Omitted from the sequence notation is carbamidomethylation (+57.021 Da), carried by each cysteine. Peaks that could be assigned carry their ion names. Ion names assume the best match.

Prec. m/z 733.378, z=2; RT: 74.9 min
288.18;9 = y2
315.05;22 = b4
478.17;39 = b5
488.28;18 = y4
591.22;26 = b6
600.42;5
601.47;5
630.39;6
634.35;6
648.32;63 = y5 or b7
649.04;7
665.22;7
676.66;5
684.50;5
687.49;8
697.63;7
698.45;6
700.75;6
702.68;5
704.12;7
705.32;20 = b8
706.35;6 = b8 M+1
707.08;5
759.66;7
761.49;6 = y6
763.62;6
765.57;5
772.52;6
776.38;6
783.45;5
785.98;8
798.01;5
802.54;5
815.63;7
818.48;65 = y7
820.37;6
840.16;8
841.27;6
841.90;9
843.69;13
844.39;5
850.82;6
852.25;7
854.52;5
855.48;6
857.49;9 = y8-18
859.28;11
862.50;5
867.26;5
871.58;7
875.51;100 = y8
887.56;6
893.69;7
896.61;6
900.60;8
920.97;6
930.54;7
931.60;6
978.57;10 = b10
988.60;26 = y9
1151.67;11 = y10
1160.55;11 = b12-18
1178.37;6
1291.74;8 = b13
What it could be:
1. [Formyl]-SGAAYIGGICSLLR (prob. 90%)
Mods: formylation on the N-terminus; Elemental formula: C63H104N18O20S; Calculated monoisotopic mass: 1464.7395 Da; Explained intensity: 60%; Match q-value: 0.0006; Measured neutral mass: 1464.741 Da; Residues whose order the peaks leave open: S1-A4, I9-C10, S11-L12

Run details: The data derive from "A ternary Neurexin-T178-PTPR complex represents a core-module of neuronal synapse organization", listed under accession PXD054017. Species in the dataset: Mus musculus and Rattus norvegicus. Sample conditions: material: brain membrane fraction; treatment: affinity purification with anti-RTN4R; method: Orbitrap Elite, CID top10. Proteins were cut into peptides with trypsin. Low-resolution MS/MS; allow 0.5 m/z on fragment masses.